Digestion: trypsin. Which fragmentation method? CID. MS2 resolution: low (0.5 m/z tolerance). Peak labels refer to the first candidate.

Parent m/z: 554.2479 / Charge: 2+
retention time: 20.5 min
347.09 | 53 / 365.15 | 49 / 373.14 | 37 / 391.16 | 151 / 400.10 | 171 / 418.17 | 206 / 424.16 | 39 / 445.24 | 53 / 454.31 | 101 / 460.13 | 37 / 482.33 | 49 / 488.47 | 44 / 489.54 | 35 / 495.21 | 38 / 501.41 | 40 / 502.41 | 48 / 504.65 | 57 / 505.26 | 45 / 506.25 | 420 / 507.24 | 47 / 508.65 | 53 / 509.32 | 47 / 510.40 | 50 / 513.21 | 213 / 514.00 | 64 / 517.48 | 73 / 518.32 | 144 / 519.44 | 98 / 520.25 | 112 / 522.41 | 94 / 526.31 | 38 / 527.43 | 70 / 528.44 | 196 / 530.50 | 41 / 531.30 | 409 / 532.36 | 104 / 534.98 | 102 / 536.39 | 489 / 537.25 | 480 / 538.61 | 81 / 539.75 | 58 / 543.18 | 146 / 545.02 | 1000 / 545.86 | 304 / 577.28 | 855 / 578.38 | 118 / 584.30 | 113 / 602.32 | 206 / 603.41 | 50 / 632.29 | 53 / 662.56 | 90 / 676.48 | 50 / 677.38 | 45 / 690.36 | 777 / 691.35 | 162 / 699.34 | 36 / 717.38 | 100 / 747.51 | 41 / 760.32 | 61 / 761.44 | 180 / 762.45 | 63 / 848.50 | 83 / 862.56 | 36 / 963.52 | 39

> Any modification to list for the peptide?
Modifications to report: none.

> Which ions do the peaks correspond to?
mz,ion
391.16,y3 +SER
506.25,y4 +D
577.28,y5 +A
690.36,y6 +L
761.44,y7 +A
848.50,y8 +S
963.52,y9 +D
347.09,b4
418.17,b5 +A
531.30,b6 +L
602.32,b7 +A
717.38,b8 +D
400.10,b5-18
513.21,b6-18
584.30,b7-18
699.34,b8-18
545.02,parent-18^2
507.24,y4 isotope
532.36,b6 isotope
578.38,y5 isotope
603.41,b7 isotope
691.35,y6 isotope
762.45,y7 isotope

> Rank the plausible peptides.
GSDSALADSER [0.99]

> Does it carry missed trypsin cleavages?
It has none.

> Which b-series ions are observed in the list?
b4, b5, b6, b7 and b8.

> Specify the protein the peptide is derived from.
DUF2142 domain-containing protein (SAMN02745229_02900, A0A1M6A6T5, Butyrivibrio fibrisolvens), residues 199 to 209.

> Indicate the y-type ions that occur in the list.
y3, y4, y5, y6, y7, y8 and y9.